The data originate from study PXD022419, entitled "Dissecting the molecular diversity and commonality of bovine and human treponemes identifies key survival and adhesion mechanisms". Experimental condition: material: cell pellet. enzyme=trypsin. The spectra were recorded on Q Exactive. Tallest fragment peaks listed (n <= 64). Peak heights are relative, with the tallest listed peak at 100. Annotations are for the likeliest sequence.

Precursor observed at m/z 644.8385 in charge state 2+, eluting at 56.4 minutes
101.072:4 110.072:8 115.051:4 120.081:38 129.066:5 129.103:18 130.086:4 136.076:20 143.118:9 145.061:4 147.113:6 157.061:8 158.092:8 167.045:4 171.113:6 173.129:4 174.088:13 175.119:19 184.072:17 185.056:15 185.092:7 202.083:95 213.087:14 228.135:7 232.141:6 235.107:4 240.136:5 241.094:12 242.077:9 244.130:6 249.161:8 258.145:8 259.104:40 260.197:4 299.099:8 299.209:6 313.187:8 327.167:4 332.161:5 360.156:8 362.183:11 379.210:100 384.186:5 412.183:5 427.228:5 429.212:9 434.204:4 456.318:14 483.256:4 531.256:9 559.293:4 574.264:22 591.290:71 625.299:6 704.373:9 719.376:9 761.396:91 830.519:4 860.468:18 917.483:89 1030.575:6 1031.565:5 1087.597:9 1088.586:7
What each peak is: y1 (175.119); y2 (232.141); y3 (379.210); y5 (591.290); y6 (704.373); y7 (761.396); y8 (860.468); y9 (917.483); y10 (1030.575); y11 (1087.597); b2 (202.083); b3 (259.104); b5 (429.212); y1-NH3 (158.092); y3-NH3 (362.183); y5-NH3 (574.264); b2-H2O (184.072); b2-NH3 (185.056); b3-H2O (241.094); b3-NH3 (242.077); b5-NH3 (412.183); a2 (174.088); int. GL-CO (143.118); int. SG (145.061); int. GL (171.113); int. PD-CO (185.092); int. PD (213.087); int. GLG (228.135); int. SGL-H2O (240.136); int. SGL (258.145); int. PDF (360.156); imm. F (120.081)
Candidates, best first: {"NSGLGVGIPDFGR": 0.99}
Formula: C56H89N17O18; Error: +4.1 ppm; Share of listed intensity explained: 79%; Cleavages seen: 10 of 12; Protein: Selenium-dependent molybdenum hydroxylase 1 (HMPREF9195_00863, A0AA87NTT9)